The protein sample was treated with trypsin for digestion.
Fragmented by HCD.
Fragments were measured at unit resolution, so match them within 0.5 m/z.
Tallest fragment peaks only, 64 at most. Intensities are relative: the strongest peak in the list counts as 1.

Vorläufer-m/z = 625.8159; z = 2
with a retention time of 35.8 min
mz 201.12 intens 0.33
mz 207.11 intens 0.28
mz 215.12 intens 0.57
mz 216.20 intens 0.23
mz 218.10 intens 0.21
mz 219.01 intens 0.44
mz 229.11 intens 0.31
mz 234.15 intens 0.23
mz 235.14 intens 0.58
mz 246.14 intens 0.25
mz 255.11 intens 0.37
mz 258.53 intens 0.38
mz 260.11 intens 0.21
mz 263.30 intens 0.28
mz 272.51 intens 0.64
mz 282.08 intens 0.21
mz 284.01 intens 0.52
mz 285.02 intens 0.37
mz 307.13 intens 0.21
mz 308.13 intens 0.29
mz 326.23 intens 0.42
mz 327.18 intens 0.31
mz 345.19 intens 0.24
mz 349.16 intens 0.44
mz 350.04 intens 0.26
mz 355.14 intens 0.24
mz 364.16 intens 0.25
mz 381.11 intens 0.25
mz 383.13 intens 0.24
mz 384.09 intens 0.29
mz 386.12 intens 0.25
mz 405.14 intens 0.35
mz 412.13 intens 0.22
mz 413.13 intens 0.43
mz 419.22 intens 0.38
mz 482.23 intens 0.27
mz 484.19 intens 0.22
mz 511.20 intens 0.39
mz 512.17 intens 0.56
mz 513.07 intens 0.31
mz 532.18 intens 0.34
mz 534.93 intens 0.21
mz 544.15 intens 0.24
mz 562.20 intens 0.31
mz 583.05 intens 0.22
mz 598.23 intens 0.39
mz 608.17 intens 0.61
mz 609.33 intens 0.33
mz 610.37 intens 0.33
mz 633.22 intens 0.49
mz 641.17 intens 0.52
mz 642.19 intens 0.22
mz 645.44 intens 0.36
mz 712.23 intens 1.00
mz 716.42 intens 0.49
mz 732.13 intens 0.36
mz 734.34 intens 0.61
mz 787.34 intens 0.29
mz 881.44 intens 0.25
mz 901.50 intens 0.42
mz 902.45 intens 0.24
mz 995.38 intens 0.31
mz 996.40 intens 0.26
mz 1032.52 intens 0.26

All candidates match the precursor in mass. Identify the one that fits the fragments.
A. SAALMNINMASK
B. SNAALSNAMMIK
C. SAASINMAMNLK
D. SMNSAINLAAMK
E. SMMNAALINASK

E, namely SMMNAALINASK. Matches among the b and y ions: 2 for A, 2 for B, 3 for C, 5 for D and 11 for E.

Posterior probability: 99%
Peak annotations:
716.42: y7
219.01: b2
901.50: y9
419.22: y4
645.44: y6
532.18: y5
787.34: y8
1032.52: y10
902.45: y9 13C
234.15: y2